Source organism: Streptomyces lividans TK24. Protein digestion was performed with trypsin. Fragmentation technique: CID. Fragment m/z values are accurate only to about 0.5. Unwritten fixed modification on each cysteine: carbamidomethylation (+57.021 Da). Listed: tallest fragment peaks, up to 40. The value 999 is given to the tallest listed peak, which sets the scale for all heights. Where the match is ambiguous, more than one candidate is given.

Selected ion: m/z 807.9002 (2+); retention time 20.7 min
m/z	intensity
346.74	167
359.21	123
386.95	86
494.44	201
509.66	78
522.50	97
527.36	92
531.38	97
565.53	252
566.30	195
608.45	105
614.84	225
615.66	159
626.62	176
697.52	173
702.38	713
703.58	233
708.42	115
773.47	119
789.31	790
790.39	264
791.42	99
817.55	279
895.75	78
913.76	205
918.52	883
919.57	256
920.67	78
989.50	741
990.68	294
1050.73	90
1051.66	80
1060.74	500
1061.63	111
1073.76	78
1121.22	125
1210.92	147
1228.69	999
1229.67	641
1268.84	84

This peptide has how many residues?
A total of 16 residues.

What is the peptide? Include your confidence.
ISGEPAAATDHAFTAR
Match probability: 0.99

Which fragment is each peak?
- 1228.69: y12+
- 918.52: y8+
- 989.50: y9+
- 702.38: y6+
- 1229.67: y12+ M+1
- 1060.74: y10+
- 990.68: y9+ M+1
- 817.55: y7+
- 919.57: y8+ M+1
- 565.53: y5+
- 703.58: y6+ M+1
- 913.76: b10+
- 494.44: y4+
- 626.62: b7+
- 697.52: b8+
- 359.21: a4+
- 1061.63: y10+ M+1
- 608.45: b7-H2O+
- 527.36: a6+
- 1050.73: b11+
- 1268.84: b13+
- 895.75: b10-H2O+